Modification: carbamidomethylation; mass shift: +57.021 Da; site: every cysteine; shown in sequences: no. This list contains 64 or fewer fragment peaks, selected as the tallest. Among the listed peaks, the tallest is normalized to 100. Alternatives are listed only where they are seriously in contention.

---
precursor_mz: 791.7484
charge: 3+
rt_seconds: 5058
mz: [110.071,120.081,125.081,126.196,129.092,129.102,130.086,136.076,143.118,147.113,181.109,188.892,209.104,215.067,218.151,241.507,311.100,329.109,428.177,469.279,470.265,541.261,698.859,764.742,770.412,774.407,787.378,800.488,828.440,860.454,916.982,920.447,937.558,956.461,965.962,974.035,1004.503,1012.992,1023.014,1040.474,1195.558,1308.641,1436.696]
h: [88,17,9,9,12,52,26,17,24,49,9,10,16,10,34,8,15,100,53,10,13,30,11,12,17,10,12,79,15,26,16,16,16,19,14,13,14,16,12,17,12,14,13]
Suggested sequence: [+42.0106]-DGNVLLHEM[+15.9949]QIQHPTASLIAK - 75%; [+42.0106]-DGNVLLHEM[+15.9949]QIQHPTASIIAK - 5%
Leucine and isoleucine cannot be told apart here.
Peaks accounted for for the first candidate: 110.071 immonium H, 129.102 y1-H2O, 130.086 y1-NH3, 147.113 y1, 215.067 b2, 218.151 y2, 311.100 b3-H2O, 329.109 b3, 428.177 b4, 469.279 y9(2+), 470.265 int PTASL, 541.261 b5, 770.412 parent-CH4SO(3+), 787.378 b13(2+), 800.488 y8, 860.454 y15(2+), 916.982 y16(2+), 920.447 b8, 937.558 y9, 956.461 b17-H2O(2+), 1012.992 b18-H2O(2+), 1195.558 b10, 1308.641 b11, 1436.696 b12

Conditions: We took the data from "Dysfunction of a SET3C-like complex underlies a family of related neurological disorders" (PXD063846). Organism(s): Mus musculus. Proteolysis was carried out with trypsin. Acquired with HCD fragmentation.